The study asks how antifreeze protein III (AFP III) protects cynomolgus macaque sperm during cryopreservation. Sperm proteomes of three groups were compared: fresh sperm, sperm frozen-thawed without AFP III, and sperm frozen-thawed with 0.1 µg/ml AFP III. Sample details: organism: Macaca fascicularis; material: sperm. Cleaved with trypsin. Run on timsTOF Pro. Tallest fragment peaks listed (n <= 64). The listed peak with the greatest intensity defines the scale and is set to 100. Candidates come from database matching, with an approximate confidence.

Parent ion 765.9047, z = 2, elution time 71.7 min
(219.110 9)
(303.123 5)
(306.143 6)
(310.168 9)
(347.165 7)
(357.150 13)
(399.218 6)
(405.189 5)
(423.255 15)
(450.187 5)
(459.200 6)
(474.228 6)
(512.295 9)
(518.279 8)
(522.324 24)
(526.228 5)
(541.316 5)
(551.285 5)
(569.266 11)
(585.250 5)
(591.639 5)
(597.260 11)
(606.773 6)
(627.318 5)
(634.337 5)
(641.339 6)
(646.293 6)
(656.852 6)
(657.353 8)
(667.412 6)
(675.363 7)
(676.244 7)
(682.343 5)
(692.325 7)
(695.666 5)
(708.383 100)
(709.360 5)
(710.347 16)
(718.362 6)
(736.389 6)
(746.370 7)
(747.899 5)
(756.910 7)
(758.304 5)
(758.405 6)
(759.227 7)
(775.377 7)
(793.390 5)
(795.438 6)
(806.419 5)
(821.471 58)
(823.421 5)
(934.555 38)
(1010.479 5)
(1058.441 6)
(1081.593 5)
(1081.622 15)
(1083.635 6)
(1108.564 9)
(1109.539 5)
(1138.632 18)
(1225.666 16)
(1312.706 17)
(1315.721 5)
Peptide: AFSSGFLLGEVLYK
Match probability: 99%
Other contenders: none found
Modified residues: none; Elemental formula: C74H111N15O20; Precursor error: -11.8 ppm; Bonds covered: 10 of 13; Observed mass: 1529.795 Da; Residues whose order the peaks leave open: A1-F2, G9-E10, Y13-K14
Peak annotations: 708.383 y6 | 821.471 y7 | 934.555 y8 | 522.324 y4 | 1138.632 y10 | 1312.706 y12 | 1225.666 y11 | 710.347 b7 | 1081.622 y9 | 423.255 y3 | 569.266 a6 | 597.260 b6 | 310.168 y2 | 1108.564 b11 | 219.110 b2 | 657.353 y12(2+) M+1 | 692.325 b7-H2O | 756.910 precursor-H2O(2+) | 306.143 b3 | 656.852 y12(2+) | 399.218 int(LGEV) | 795.438 a8 | 823.421 b8 | 634.337 y5-NH3 | 450.187 b5 | 541.316 y9(2+)